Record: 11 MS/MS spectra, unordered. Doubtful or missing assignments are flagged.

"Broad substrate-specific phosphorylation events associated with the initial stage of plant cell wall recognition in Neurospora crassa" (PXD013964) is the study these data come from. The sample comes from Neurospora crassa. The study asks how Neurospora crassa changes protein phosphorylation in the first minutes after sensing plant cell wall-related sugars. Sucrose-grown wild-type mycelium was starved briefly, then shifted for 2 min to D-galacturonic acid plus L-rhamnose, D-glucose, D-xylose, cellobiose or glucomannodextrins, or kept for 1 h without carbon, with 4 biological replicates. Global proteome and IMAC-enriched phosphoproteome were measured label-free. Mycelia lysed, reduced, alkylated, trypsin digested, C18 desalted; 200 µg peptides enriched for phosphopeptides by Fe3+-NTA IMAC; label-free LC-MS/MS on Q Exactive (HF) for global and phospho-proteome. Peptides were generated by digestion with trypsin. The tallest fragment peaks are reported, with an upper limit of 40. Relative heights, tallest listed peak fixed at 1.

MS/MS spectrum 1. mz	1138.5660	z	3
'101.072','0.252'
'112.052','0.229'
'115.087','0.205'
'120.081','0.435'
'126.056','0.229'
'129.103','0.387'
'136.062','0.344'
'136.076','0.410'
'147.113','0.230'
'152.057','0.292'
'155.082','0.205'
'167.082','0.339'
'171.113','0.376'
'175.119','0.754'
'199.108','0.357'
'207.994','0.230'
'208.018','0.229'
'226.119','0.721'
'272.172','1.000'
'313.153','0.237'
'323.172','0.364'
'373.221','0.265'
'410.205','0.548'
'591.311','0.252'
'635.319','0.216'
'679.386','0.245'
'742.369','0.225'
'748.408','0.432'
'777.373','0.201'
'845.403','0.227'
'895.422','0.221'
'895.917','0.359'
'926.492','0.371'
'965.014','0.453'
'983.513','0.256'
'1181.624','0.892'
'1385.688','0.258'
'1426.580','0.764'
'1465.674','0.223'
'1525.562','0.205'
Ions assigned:
147.113,y1 +K
926.492,y8
983.513,y9 +G
1181.624,y11 +PT
591.311,y11^2+
965.014,y18^2+
129.103,y1-H2O
120.081,b2-NH3^2+
1385.688,b14-H3PO4
1465.674,b14-H2O
313.153,int(PQS)
323.172,int(PPQ)
410.205,int(PPQS)
635.319,int(PPQSPQ)
101.072,imm. Q
Possible identities: {"RVSQTVGTSS(+79.97)AVETPPQSPQIPTGPPLSQQEK at M+2": 0.25, "RVSQTVGTS(+79.97)SAVETPPQSPQIPTGPPLSQQEK at M+2": 0.10, "RVS(+79.97)QTVGTSSAVETPPQSPQIPTGPPLSQQEK at M+2": 0.05, "RVSQTVGT(+79.97)SSAVETPPQSPQIPTGPPLSQQEK at M+2": 0.05}

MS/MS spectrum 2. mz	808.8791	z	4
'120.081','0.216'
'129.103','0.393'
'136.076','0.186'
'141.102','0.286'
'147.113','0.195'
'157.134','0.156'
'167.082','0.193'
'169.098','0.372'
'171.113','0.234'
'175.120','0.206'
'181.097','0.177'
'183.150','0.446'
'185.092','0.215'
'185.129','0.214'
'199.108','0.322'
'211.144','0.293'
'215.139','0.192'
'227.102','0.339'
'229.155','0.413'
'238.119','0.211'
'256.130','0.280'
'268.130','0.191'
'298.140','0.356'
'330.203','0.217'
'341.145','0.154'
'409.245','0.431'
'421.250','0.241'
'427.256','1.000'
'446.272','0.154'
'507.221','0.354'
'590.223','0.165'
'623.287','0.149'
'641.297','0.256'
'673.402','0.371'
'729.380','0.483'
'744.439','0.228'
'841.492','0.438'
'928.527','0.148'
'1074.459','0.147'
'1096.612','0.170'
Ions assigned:
175.120,y1 +R
446.272,y4 +SAL
673.402,y7 +GGI
744.439,y8 +A
841.492,y9 +P
421.250,y9^2+
928.527,y10 +S
1096.612,y12 +PA
171.113,b2 +GL
1074.459,b11
238.119,int(PAS-H2O)
256.130,int(PAS)
298.140,int(PEA)
136.076,imm. Y
Possible identities: {"GLELHAT(+79.97)GGSASQEQYEPEAPASPAGGISALR at M+1": 0.35, "GLELHATGGSASQEQY(+79.97)EPEAPASPAGGISALR at M+1": 0.20, "GLELHATGGS(+79.97)ASQEQYEPEAPASPAGGISALR at M+1": 0.20, "GLELHATGGSAS(+79.97)QEQYEPEAPASPAGGISALR at M+1": 0.10}
Taxon: Neurospora crassa

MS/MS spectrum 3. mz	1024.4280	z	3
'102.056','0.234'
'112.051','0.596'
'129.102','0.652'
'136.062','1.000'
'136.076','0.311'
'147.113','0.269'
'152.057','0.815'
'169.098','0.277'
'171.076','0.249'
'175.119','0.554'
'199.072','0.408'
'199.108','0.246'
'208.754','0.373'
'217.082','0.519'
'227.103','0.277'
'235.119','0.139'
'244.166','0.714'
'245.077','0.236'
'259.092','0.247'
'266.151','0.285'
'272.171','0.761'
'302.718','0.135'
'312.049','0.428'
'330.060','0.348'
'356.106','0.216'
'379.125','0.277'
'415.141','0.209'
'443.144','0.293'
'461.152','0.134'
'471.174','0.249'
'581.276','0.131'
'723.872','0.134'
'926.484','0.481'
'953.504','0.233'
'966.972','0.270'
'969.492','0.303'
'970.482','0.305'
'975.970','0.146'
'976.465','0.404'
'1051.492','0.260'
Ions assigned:
147.113,y1 +K
244.166,y2 +P
1051.492,y9
217.082,b2 +ES
129.102,y1-H2O
953.504,y9-H3PO4
199.072,b2-H2O
415.141,b4-H2O
102.056,a1
461.152,int(SEED)
471.174,int(PEED)
Possible identities: {"ESSEEDIPEEDEDNLDATPTDKANT(+79.97)PK at M+2": 0.45, "ESSEEDIPEEDEDNLDATPT(+79.97)DKANTPK at M+2": 0.10}

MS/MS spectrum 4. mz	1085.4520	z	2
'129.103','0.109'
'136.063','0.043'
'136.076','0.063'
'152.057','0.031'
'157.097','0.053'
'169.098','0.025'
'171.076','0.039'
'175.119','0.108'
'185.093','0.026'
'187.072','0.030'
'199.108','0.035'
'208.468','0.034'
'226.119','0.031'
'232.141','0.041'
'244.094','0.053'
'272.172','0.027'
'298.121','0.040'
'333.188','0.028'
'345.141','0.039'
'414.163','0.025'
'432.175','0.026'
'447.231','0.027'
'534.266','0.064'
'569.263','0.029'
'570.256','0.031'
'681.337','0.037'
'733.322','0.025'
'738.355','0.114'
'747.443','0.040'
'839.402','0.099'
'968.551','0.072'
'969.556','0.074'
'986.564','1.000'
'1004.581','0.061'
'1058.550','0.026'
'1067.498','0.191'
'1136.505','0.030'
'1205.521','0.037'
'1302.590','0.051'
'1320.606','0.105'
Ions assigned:
175.119,y1 +R
232.141,y2 +G
333.188,y3 +T
447.231,y4 +N
534.266,y5 +S
681.337,y6 +F
738.355,y7 +G
839.402,y8 +T
1067.498,y10 +PM
157.097,b2 +GV
1136.505,y11-H3PO4
1320.606,y13-H3PO4
226.119,b3-H2O
570.256,b7-H2O
733.322,b8-H2O
129.103,a2
244.094,int(GGE)
345.141,int(TGGE)
136.076,imm. Y
Possible identities: {"GVSTGGEYPSS(+79.97)PMTGFSNTGR at M+1": 0.90, "GVSTGGEYPS(+79.97)SPMTGFSNTGR at M+1": 0.05}
Elemental formula: C87H134N25O36PS; Bonds covered: 10 of 20; Taxon: Neurospora crassa

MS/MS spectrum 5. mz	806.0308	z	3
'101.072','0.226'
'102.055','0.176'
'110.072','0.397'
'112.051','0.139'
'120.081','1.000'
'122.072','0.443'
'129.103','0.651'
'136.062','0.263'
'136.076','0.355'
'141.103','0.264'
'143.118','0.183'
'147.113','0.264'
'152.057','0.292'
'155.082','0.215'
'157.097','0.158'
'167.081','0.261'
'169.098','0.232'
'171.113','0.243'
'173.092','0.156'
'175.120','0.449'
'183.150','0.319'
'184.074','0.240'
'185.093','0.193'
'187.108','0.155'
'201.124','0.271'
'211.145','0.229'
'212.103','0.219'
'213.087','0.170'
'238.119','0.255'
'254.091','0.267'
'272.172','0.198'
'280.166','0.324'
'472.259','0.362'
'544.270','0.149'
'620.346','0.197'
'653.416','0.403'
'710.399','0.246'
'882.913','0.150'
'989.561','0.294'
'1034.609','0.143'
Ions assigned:
147.113,y1 +K
620.346,y6
129.103,y1-H2O
102.055,imm. E
120.081,imm. F
Possible identities: {"RKEDGTS(+79.97)PDELDSPTSPATGFK at M+1": 0.20, "RKEDGTSPDELDS(+79.97)PTSPATGFK at M+1": 0.05, "RKEDGTSPDELDSPTS(+79.97)PATGFK at M+1": 0.05}

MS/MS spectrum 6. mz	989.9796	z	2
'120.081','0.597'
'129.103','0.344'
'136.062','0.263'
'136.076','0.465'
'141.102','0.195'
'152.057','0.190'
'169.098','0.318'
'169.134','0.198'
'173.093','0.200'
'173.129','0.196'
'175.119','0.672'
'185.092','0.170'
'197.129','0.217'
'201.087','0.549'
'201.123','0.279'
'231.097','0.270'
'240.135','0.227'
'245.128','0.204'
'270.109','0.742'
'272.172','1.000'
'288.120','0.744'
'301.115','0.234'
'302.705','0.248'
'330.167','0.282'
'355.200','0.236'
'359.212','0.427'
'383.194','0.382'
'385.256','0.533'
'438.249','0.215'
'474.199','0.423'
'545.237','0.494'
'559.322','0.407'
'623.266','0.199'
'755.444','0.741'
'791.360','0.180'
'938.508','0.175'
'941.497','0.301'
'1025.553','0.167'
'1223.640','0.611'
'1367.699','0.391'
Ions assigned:
175.119,y1 +R
272.172,y2 +P
559.322,y5 +SLS
755.444,y7 +PV
201.087,b2 +AE
288.120,b3 +S
938.508,y10-H3PO4
1223.640,y13-H3PO4
1367.699,y15-H3PO4
270.109,b3-H2O
383.194,b4-H2O
173.093,a2
169.134,int(PV-CO)
173.129,int(SL-CO)
185.092,int(SP)
197.129,int(PV)
201.123,int(SL)
330.167,int(ESL)
355.200,int(LGSP)
Possible identities: {"AESLLGSPTSGGS(+79.97)PVSLSPR": 0.95}
Elemental formula: C80H136N23O33P; Bonds covered: 6 of 19; Taxon: Neurospora crassa

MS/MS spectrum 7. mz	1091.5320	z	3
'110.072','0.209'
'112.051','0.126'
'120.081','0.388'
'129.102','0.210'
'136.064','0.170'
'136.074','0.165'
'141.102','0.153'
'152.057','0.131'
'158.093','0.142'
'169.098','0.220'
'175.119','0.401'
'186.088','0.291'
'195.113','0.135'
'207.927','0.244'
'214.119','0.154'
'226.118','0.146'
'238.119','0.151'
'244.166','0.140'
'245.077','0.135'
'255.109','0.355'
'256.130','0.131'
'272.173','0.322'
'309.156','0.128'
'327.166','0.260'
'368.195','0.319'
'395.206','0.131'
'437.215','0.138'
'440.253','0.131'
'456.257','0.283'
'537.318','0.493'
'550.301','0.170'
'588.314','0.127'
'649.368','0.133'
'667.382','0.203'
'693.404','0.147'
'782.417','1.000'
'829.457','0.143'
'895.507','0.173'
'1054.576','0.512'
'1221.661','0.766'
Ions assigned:
175.119,y1 +R
272.173,y2 +P
456.257,y4 +PS
782.417,y8
895.507,y9 +L
1221.661,y13
186.088,b2 +NA
255.109,b3-H3PO4
368.195,b4-H3PO4
667.382,b7-H3PO4
158.093,a2
141.102,int(PA-CO)
169.098,int(PA)
226.118,int(PGA)
238.119,int(PAS-H2O)
256.130,int(PAS)
327.166,int(PASA)
440.253,int(PASAL)
Possible identities: {"NAS(+79.97)IVSLPGAGAGAGTGTGAATSTPASALPSAAPSPR at M+1": 0.25, "NASIVSLPGAGAGAGTGTGAATST(+79.97)PASALPSAAPSPR at M+1": 0.20, "NASIVS(+79.97)LPGAGAGAGTGTGAATSTPASALPSAAPSPR at M+1": 0.20, "NASIVSLPGAGAGAGTGTGAATS(+79.97)TPASALPSAAPSPR at M+1": 0.10}

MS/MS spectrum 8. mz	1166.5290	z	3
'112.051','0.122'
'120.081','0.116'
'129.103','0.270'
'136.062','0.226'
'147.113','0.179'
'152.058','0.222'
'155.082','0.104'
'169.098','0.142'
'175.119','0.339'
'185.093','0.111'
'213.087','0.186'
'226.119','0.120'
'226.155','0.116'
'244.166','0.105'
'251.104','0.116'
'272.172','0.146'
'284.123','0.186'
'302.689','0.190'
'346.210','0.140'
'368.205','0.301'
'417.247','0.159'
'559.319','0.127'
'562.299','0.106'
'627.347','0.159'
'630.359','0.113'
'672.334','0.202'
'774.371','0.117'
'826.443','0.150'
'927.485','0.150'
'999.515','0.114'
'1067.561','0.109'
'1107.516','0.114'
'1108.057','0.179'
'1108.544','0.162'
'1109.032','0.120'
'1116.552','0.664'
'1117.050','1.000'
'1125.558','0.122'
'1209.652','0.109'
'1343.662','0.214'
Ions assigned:
147.113,y1 +K
346.210,y3 +AQ
417.247,y4 +A
559.319,y6 +AA
630.359,y7 +A
1343.662,y14
672.334,y14^2+
627.347,b5
826.443,b7 +AQ
927.485,b8 +T
129.103,y1-H2O
284.123,int(APD)
Possible identities: {"RLELDAQTSTQES(+79.97)ADEDLAPDASSQQAAAAAQK at M+1": 0.40, "RLELDAQTS(+79.97)TQESADEDLAPDASSQQAAAAAQK at M+1": 0.25, "RLELDAQTST(+79.97)QESADEDLAPDASSQQAAAAAQK at M+1": 0.15}
Taxon: Neurospora crassa

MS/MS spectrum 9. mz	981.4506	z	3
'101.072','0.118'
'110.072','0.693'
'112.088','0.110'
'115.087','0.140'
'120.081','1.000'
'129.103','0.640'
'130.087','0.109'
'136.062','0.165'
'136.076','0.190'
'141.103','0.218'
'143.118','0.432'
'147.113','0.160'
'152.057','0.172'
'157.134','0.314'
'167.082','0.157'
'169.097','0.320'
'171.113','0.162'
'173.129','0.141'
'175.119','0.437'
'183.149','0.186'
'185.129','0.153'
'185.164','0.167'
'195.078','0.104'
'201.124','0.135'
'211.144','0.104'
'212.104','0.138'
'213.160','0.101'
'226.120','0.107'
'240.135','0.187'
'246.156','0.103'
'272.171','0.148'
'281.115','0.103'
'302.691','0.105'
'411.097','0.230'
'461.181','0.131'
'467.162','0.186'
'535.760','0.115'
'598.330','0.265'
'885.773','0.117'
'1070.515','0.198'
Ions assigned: -
Possible identities: no reliable match

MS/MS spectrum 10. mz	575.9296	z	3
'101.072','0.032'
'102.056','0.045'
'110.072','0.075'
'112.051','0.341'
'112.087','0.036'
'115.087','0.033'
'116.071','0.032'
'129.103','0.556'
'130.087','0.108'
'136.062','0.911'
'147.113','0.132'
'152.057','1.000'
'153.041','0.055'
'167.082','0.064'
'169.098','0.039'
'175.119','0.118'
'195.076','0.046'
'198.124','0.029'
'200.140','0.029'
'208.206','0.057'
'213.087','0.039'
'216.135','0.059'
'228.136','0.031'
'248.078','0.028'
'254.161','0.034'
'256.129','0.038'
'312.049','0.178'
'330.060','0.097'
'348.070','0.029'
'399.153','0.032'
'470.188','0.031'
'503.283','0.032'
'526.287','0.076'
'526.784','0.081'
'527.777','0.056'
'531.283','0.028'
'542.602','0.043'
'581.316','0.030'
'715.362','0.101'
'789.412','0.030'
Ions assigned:
147.113,y1 +K
503.283,y5
715.362,y7 +PD
216.135,b2 +SK
129.103,y1-H2O
130.087,y1-NH3
198.124,b2-H2O
Possible identities: {"SKSDDT(+79.97)PAKPDADAVK at M+1": 0.50, "SKS(+79.97)DDTPAKPDADAVK at M+1": 0.10, "S(+79.97)KSDDTPAKPDADAVK at M+1": 0.05}

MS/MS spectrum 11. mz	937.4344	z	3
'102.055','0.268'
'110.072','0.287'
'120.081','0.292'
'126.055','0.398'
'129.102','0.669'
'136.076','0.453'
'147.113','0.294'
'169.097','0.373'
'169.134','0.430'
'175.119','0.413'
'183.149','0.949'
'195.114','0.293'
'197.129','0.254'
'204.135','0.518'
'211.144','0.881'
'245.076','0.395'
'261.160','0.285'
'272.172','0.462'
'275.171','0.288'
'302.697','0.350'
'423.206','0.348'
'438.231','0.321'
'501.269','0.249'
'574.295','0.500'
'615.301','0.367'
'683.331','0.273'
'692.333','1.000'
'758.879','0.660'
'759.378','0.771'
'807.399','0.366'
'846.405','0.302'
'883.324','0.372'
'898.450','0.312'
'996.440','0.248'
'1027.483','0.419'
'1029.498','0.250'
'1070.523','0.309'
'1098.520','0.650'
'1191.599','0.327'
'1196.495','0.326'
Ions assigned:
147.113,y1 +K
204.135,y2 +G
275.171,y3 +A
438.231,y4 +Y
1191.599,y12
758.879,y15^2+ +PPM
807.399,y16^2+ +P
883.324,b8
1196.495,b11 +IEA
129.102,y1-H2O
898.450,b9-H3PO4
1027.483,b10-H3PO4
1098.520,b11-H3PO4
423.206,int(PPPM)
102.055,imm. E
136.076,imm. Y
759.378,y15^2+ 13C
Possible identities: {"S(+79.97)RSESQGAIEAPPPMPVNGSLADYAGK at M+1": 0.40, "SRSES(+79.97)QGAIEAPPPMPVNGSLADYAGK at M+1": 0.30, "SRS(+79.97)ESQGAIEAPPPMPVNGSLADYAGK at M+1": 0.20}
Taxon: Neurospora crassa